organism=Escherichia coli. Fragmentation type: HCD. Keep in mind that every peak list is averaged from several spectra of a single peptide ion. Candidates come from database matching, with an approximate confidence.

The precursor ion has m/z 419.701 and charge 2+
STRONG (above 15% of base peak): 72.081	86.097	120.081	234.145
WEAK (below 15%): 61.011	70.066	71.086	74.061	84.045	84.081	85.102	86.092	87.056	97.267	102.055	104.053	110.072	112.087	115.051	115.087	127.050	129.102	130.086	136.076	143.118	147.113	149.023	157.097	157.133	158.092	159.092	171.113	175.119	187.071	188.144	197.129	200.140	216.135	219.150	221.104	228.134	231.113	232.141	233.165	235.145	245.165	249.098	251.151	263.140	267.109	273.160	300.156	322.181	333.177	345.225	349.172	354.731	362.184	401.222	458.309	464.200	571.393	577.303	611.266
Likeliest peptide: GGLFDDSK
Estimated confidence: confident
PTMs: none; Elemental formula: C36H55N9O14; Organism: Escherichia coli; Residues whose order the peaks leave open: none
Peak identities:
86.097,Imm-L/I
120.081,Imm-F
234.145,y2
84.081,Imm-K-NH3
129.102,y1-H2O
171.113,internal GL
147.113,y1
611.266,y5
143.118,internal GL-CO
464.200,y4
130.086,y1-NH3
228.134,b3
115.051,b2
87.056,a2
216.135,y2-H2O
349.172,y3
200.140,a3